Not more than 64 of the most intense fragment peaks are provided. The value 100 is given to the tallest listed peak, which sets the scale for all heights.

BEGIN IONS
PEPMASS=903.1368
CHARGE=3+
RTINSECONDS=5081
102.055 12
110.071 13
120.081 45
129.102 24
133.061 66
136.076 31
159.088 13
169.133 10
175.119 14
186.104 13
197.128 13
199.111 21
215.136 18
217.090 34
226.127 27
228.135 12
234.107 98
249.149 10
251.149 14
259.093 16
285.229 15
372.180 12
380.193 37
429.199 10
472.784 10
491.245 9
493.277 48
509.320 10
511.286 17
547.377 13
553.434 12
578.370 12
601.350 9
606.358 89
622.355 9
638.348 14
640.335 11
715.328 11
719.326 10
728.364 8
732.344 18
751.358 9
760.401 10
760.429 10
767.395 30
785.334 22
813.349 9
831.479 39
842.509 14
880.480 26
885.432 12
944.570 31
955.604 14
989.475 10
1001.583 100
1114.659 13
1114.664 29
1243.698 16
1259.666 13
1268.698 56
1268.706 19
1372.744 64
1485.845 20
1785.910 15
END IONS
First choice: LHEILPQLGIEEIFGDNANLSGITN 0.99
Mods: none | Mass error: +0.8 ppm | Matched intensity: 56% | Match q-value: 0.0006 | Peptide ends: one end was not made by the enzyme | Order taken from the database: L1-H2, P6-Q7, F14-L20, S21-I23
Fragment matches:
133.061,y1
234.107,y2
491.245,y5
251.149,b2
380.193,b3
493.277,b4
606.358,b5
831.479,b7
944.570,b8
472.784,b8²⁺
1001.583,b9
1114.664,b10
1243.698,b11
622.355,b11²⁺
1372.744,b12
1485.845,b13
885.432,y9-H2O
578.370,a5
228.135,int. NL
259.093,int. EE
429.199,int. GIEE
638.348,int. PQLGIE
102.055,immonium E
110.071,immonium H
120.081,immonium F

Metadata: Proteins were proteolysed with trypsin.